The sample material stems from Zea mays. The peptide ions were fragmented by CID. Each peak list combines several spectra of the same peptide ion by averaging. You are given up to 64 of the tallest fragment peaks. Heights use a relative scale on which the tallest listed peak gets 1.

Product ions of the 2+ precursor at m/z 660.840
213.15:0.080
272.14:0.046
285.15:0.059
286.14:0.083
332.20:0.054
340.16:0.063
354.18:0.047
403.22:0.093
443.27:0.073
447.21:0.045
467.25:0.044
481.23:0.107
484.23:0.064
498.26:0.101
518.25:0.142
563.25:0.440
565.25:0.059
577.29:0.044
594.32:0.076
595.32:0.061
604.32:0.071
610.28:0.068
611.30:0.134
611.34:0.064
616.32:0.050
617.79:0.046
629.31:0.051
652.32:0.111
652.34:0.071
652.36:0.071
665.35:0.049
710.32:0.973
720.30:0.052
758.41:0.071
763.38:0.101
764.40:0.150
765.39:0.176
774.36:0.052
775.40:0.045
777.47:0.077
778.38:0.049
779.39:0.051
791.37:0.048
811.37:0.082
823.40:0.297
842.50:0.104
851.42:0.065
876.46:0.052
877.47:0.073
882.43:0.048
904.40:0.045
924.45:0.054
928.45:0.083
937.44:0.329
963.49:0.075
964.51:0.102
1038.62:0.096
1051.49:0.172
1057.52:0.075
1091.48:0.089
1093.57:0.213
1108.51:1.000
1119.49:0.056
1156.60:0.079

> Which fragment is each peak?
int IGN (285.15); y3 (403.22); b5-NH3 (481.23); b5 (498.26); y4 (563.25); b6-NH3 (594.32); b6-NH3 13C (595.32); y10^2 (611.30); b6 (611.34); precursor-NH3^2 (652.32); y5 (710.32); b7 (758.41); y6 (823.40); y7 (937.44); y8 (1051.49); y9-NH3 (1091.48); y9 (1108.51)

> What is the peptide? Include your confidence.
VIGNNIFC[+57.0215]LDR, 99%